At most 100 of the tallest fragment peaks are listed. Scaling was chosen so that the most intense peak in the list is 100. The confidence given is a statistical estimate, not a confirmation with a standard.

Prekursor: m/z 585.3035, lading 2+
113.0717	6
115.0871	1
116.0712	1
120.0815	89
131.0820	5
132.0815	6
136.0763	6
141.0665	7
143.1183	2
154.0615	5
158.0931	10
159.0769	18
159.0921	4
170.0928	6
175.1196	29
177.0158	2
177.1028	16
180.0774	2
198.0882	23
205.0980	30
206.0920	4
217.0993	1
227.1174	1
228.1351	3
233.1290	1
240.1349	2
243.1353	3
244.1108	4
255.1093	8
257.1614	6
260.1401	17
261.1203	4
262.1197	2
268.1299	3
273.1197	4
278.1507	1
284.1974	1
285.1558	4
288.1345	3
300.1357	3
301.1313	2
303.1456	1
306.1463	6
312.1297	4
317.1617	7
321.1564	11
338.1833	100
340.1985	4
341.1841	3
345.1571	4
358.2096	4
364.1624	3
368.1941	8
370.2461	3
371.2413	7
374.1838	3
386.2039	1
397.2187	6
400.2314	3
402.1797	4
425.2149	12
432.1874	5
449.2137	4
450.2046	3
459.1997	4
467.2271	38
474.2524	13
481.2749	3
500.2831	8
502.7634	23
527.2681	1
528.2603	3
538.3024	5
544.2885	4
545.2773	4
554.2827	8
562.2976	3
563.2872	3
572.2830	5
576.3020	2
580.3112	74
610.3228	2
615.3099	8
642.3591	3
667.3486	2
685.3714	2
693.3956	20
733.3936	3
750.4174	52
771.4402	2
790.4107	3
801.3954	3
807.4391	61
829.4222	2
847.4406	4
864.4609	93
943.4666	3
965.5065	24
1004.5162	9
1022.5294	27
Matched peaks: 338.1833 is y2 | 864.4609 is y8 | 120.0815 is imm(F) | 580.3112 is y4 | 807.4391 is y7 | 750.4174 is y6 | 467.2271 is y3 | 205.0980 is b2 | 175.1196 is y1 | 1022.5294 is y10 | 965.5065 is y9 | 502.7634 is y10-H2O++ | 693.3956 is y5 | 159.0769 is GT internal | 177.1028 is a2 | 474.2524 is y9-H2O++ | 321.1564 is y2-NH3 | 158.0931 is y1-NH3 | 1004.5162 is y10-H2O | 141.0665 is GT-H2O internal | 306.1463 is b3 | 136.0763 is imm(Y) | 572.2830 is b7-H2O | 131.0820 is GT-CO internal | 449.2137 is y3-H2O | 459.1997 is b6-H2O | 345.1571 is b4-H2O | 847.4406 is y8-NH3 | 285.1558 is GGGL internal | 402.1797 is b5-H2O | 273.1197 is GTGG internal | 243.1353 is LE internal | 563.2872 is y4-NH3 | 450.2046 is y3-NH3 | 288.1345 is b3-H2O | 562.2976 is y4-H2O | 228.1351 is GGL internal | 790.4107 is y7-NH3 | 733.3936 is y6-NH3 | 576.3020 is precursor-H2O++ | 685.3714 is b8-H2O | 278.1507 is a3 | 284.1974 is GLL internal
Assignment: FGTGGGLLEYR
Confidence: 99%
Molecular formula: C53H80N14O16; Calculated monoisotopic mass: 1168.5877 Da; Precursor mass error: +4.1 ppm; Share of listed intensity explained: 76%; Backbone bonds with an ion: 10 of 10; Measured neutral mass: 1168.592 Da; Residues the ladder does not order: none

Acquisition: The sample was prepared from Homo sapiens. MS/MS fragmentation: HCD.